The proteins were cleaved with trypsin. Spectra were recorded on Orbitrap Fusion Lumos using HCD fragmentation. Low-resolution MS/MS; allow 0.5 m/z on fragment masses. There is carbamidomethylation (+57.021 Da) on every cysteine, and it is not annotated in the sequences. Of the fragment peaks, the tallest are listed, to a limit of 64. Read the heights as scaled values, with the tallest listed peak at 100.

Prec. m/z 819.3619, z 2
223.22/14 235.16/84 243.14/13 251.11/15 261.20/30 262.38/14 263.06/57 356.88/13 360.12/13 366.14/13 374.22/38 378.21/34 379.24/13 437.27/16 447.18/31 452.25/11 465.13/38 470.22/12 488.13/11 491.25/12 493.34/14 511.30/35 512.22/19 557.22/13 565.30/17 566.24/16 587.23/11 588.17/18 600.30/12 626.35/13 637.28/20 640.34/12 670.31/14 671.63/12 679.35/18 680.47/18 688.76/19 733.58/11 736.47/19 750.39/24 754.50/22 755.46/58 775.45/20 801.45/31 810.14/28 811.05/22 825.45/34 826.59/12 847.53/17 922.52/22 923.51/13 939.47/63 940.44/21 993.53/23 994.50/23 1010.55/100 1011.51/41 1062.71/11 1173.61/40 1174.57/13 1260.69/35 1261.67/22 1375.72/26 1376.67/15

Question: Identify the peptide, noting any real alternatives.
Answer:
1. DFDSYANAQDHINK (prob. 99%)

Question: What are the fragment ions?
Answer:
m/z 235.16: a2+
m/z 243.14: y2-H2O+
m/z 261.20: y2+
m/z 263.06: b2+
m/z 360.12: b3-H2O+
m/z 374.22: y3+
m/z 378.21: b3+
m/z 437.27: a4+
m/z 447.18: b4-H2O+
m/z 465.13: b4+
m/z 470.22: y8++
m/z 493.34: y4-H2O+
m/z 511.30: y4+
m/z 587.23: y10++
m/z 600.30: a5+
m/z 626.35: y5+
m/z 736.47: y6-H2O+
m/z 754.50: y6+
m/z 825.45: y7+
m/z 826.59: y7+ isotope
m/z 922.52: y8-NH3+
m/z 923.51: y8-NH3+ isotope
m/z 939.47: y8+
m/z 940.44: y8+ isotope
m/z 993.53: y9-NH3+
m/z 994.50: b9-H2O+
m/z 1010.55: y9+
m/z 1011.51: y9+ isotope
m/z 1173.61: y10+
m/z 1174.57: y10+ isotope
m/z 1260.69: y11+
m/z 1261.67: y11+ isotope
m/z 1375.72: y12+
m/z 1376.67: y12+ isotope

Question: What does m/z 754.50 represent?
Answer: m/z 754.50 is assigned as y6+, that is, the last 6 residues (QDHINK), charge 1+.

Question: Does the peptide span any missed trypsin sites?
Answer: None present.

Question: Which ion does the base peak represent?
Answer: At m/z 1010.55: y9+, corresponding to the last 9 residues (ANAQDHINK), charge 1+.

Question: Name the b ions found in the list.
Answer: b2, b3 and b4.